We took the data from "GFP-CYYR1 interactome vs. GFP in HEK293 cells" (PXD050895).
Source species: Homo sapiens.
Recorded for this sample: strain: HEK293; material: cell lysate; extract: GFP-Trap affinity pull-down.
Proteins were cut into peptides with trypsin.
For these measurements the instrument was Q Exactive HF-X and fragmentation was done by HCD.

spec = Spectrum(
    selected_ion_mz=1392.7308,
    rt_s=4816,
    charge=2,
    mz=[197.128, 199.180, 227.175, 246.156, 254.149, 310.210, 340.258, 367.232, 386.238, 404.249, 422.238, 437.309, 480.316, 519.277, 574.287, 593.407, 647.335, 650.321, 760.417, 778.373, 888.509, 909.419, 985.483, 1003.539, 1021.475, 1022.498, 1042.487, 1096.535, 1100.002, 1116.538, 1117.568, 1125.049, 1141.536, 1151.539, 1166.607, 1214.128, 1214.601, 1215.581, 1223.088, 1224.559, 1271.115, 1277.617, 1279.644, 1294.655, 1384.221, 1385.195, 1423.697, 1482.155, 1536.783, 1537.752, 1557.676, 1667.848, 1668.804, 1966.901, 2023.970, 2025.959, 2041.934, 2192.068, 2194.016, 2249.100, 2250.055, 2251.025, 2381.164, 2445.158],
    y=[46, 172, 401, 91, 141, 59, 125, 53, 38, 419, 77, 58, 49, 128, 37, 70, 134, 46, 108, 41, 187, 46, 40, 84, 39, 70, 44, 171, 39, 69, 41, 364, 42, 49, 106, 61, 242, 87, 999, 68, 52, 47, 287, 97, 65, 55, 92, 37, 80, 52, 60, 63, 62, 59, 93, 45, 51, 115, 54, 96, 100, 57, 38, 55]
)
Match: LILPVGPAGGNQMLEQYDKLQDGSIK (prob. 99%)
Mods: none
Monoisotopic mass: 2783.4528 Da
Precursor error: -2.1 ppm
Share of listed intensity explained: 77%
Bonds covered: 17 of 25
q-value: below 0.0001
From protein: Protein-L-isoaspartate(D-aspartate) O-methyltransferase (PCMT1, P22061)
Location: 179-204
Taxon: Homo sapiens
Fragment assignments: int PV at 197.128, a2 at 199.180, b2 at 227.175, int PVG at 254.149, int LPV at 310.210, b3 at 340.258, int LPVG at 367.232, y4-H2O at 386.238, y4 at 404.249, int PVGPA at 422.238, b4 at 437.309, y5 at 519.277, b6 at 593.407, y6 at 647.335, y7 at 760.417, y8 at 888.509, y9 at 1003.539, y20^2 at 1096.535, y21-NH3^2 at 1116.538, y21^2 at 1125.049, y10 at 1166.607, y23-NH3^2 at 1214.601, y23^2 at 1223.088, y24-NH3^2 at 1271.115, y11-NH3 at 1277.617, y24^2 at 1279.644, y11 at 1294.655, precursor-NH3^2 at 1384.221, y12 at 1423.697, y13 at 1536.783, y14 at 1667.848, y18 at 2023.970, y20 at 2192.068, y21 at 2249.100